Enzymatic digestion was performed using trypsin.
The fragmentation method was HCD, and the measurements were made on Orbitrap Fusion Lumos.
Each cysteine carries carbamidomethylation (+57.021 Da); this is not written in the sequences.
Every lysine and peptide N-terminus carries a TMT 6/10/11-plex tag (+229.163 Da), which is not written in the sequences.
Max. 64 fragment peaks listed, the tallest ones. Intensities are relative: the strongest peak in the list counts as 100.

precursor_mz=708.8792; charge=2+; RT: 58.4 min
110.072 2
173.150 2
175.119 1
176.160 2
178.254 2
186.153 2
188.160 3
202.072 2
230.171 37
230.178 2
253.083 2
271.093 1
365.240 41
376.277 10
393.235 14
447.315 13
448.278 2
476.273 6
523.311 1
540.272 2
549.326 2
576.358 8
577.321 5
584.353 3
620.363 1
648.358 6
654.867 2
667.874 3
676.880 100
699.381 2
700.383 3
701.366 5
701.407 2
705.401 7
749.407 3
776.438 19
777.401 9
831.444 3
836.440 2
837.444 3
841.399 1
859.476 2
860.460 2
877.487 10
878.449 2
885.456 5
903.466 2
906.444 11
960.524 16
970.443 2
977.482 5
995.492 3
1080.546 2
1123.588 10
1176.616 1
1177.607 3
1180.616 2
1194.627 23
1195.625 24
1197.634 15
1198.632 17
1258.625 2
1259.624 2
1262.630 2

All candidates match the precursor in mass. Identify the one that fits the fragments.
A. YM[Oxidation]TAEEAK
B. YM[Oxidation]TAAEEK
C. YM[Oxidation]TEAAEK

Select A (YM[Oxidation]TAEEAK). Looking at matched b and y ions, we get 10 for A, 6 for B and 7 for C.

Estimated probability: 99%
Assignments: 376.277 y1 | 447.315 y2 | 576.358 y3 | 705.401 y4 | 776.438 y5 | 877.487 y6 | 393.235 b1 | 540.272 b2 | 841.399 b5 | 970.443 b6 | 859.476 y6-H2O | 860.460 y6-NH3 | 960.524 y7-CH4SO | 476.273 b2-CH4SO | 577.321 b3-CH4SO | 648.358 b4-CH4SO | 777.401 b5-CH4SO | 906.444 b6-CH4SO | 977.482 b7-CH4SO | 365.240 a1 | 676.880 p-CH4SO++ | 230.171 cleaved tag